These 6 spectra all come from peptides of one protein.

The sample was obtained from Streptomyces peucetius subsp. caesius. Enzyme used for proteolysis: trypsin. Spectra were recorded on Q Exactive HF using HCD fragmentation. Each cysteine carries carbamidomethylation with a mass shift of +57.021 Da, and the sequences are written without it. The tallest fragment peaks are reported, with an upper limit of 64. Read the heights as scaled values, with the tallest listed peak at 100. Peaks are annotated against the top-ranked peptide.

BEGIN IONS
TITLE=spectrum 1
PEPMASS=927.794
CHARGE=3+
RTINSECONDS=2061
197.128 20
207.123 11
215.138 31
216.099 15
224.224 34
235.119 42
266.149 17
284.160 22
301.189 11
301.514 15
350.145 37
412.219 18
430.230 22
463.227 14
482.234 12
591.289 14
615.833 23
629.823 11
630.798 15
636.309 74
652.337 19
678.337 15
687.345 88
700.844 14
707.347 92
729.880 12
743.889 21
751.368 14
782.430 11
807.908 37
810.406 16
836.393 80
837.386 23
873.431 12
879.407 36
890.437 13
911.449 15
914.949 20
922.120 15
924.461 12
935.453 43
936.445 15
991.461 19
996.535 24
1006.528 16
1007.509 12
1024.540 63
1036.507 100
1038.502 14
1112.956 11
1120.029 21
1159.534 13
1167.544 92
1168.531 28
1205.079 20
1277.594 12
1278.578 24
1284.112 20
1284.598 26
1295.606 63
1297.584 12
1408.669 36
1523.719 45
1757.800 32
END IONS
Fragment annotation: b2-H2O 197.13; internal-HP-CO 207.12; b2 215.14; internal-SAG 216.10; internal-HP 235.12; b3-H2O 284.16; internal-PHD 350.15; b5-H2O 412.22; b5 430.23; internal-PHDI 463.23; internal-KESH 482.23; internal-PHDIQ 591.29; b12 2+ 629.82; y5 636.31; b13-H2O 2+ 678.34; b13 2+ 687.35; y6 707.35; b14 2+ 743.89; b8-H2O 782.43; b15 2+ 807.91; y7 836.39; b16 2+ 873.43; y15 2+ 879.41; b17-H2O 2+ 914.95; parent-NH3 3+ 922.12; y8 935.45; y17 2+ 991.46; b10-H2O 1006.53; b10-NH3 1007.51; b10 1024.54; y9 1036.51; y19 2+ 1120.03; y10 1167.54; y21 2+ 1205.08; y11-H2O 1277.59; y11-NH3 1278.58; y23 2+ 1284.11; y11 1295.61; y12 1408.67; y13 1523.72; y15 1757.80
Match: ITSAGLKESHPHDIQMTVEAPNYSR, 0.99

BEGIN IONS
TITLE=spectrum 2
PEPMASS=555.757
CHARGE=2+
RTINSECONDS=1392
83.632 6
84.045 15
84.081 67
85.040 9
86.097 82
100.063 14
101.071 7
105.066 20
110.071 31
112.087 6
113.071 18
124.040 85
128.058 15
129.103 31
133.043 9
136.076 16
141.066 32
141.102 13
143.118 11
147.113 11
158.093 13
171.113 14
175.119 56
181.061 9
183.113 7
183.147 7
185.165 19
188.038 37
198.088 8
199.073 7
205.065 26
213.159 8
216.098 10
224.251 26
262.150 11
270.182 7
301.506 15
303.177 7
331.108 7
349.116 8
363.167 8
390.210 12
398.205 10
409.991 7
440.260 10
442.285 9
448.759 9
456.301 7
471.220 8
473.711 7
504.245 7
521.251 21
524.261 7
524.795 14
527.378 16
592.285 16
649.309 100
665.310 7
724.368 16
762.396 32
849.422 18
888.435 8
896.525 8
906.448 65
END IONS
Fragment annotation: Imm-Q-NH3 84.05; Imm-L/I 86.10; Imm-Q 101.07; Imm-R-NH3 112.09; b2-CH4SO 141.07; y1-NH3 158.09; y1 175.12; b3-CH4SO 198.09; b2 205.07; y2 262.15; b4-H2O 331.11; b4 349.12; y3 390.21; b5-CH4SO 398.21; y4 521.25; y5 592.29; y6 649.31; y7 762.40; y8 849.42; y9-H2O 888.44; y9 906.45
Match: GM[+15.9949]GSLGAMQSR, 0.99

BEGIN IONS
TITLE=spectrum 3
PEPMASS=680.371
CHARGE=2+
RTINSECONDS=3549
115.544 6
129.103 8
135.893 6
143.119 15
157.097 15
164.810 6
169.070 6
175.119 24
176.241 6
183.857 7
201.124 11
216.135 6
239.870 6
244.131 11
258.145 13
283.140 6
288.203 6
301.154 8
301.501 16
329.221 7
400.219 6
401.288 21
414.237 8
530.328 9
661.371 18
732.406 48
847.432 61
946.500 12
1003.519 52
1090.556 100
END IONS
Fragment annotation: a2 129.10; b2 157.10; y1 175.12; internal-IS 201.12; internal-SGV 244.13; internal-GIS 258.15; y2 288.20; y3 401.29; b5 414.24; y4 530.33; y5 661.37; y6 732.41; y7 847.43; y8 946.50; y9 1003.52; y10 1090.56
Match: VGISGVDAMELLR, 0.99

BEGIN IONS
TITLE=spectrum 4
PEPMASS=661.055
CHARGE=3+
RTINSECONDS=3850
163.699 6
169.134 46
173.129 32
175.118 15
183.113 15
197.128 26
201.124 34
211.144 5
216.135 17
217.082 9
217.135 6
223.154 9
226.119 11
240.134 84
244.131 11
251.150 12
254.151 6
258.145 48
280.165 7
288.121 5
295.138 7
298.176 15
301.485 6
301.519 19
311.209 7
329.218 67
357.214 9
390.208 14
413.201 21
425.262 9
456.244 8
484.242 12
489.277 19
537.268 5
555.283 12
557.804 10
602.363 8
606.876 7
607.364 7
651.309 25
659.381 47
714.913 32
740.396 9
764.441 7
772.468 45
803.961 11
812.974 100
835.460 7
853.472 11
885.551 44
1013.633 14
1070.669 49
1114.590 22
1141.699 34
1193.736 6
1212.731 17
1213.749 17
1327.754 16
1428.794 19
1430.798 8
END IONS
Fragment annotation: internal-VP-CO 169.13; a2 173.13; y1 175.12; b2-H2O 183.11; internal-VP 197.13; b2 201.12; internal-TD 217.08; internal-SGV-H2O 226.12; b3-H2O 240.13; internal-SGV 244.13; internal-GVP 254.15; b3 258.15; internal-PVT-H2O 280.17; internal-TDA 288.12; internal-PVT 298.18; a4 329.22; b4 357.21; y3 390.21; internal-PVTD 413.20; internal-PVTDA 484.24; y4 489.28; y5 602.36; y12 2+ 606.88; y6 659.38; y14 2+ 714.91; y15 2+ 764.44; y7 772.47; y16-H2O 2+ 803.96; y16 2+ 812.97; y8 885.55; y9 1013.63; y10 1070.67; y11 1141.70; y12 1212.73; y13 1327.75; y14 1428.79
Match: ISGVPVTDAAGKLLGIVTNR, 0.99

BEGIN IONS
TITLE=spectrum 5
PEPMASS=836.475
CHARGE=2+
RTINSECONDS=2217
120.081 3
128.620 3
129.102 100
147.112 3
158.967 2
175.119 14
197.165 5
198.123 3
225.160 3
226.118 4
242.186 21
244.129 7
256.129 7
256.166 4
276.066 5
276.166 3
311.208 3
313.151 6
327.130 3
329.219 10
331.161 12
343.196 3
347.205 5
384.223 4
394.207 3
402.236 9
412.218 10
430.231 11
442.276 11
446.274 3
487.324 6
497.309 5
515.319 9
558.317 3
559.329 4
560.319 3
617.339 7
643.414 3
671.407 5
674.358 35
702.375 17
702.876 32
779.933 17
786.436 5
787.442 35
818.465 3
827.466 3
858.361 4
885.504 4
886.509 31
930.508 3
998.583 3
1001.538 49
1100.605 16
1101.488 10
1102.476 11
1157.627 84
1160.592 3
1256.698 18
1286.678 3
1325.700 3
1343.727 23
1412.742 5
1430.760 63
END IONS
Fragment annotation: y1 175.12; b2-NH3 225.16; internal-SVG-H2O 226.12; b2 242.19; internal-SVG 244.13; internal-VGV 256.17; y2 276.17; b3-H2O 311.21; b3 329.22; internal-SSVG 331.16; internal-SVGV 343.20; y3 347.21; internal-KSSV 402.24; y4 446.27; a5 487.32; b5-H2O 497.31; b5 515.32; y5 560.32; y6 617.34; a7 643.41; b7 671.41; y7 674.36; y16 2+ 779.93; b8 786.44; y8 787.44; parent-H2O 2+ 827.47; b9 885.50; y9 886.51; b10 998.58; y10 1001.54; y11 1100.61; y12 1157.63; y13 1256.70; y14 1343.73; y15-H2O 1412.74; y15 1430.76
Match: IKSSVGVDVIGGNVATR, 0.99

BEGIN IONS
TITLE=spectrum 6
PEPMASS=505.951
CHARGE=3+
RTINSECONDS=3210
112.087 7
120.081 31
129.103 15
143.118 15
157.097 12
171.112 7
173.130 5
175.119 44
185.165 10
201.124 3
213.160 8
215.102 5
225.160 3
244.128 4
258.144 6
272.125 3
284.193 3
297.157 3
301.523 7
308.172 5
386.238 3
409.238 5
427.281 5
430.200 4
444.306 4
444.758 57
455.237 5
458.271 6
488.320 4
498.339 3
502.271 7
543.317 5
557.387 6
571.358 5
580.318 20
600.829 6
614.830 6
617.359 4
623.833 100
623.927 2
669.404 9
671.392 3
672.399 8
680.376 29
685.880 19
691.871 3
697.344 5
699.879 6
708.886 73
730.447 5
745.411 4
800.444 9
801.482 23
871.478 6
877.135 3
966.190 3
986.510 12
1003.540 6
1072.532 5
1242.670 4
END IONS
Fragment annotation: Imm-R-NH3 112.09; a2 129.10; internal-GI-CO 143.12; b2 157.10; internal-GI 171.11; internal-IS-CO 173.13; y1 175.12; internal-IS 201.12; internal-VD 215.10; internal-SGV 244.13; internal-GIS 258.14; internal-GVD 272.13; y6 2+ 409.24; y3-NH3 427.28; y3 444.31; y7 2+ 444.76; y8 2+ 502.27; y4 557.39; y10 2+ 580.32; y11-H2O 2+ 614.83; y11 2+ 623.83; y5-NH3 669.40; y12 2+ 680.38; y13-H2O 2+ 699.88; y13 2+ 708.89; y6-NH3 800.44; y7-NH3 871.48; y8-NH3 986.51; y8 1003.54; b11 1072.53
Match: VGISGVDAMELLRR, 0.99

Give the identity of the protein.
Inosine-5'-monophosphate dehydrogenase (guaB, A0ABY6IA49).

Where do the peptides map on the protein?
ISGVPVTDAAGKLLGIVTNR (125-144), VGISGVDAMELLR (170-182), VGISGVDAMELLRR (170-183), IKSSVGVDVIGGNVATR (270-286), GMGSLGAMQSR (392-402), ITSAGLKESHPHDIQMTVEAPNYSR (474-498).

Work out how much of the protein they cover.
The peptides include 87 of the 499 residues of the protein (17%).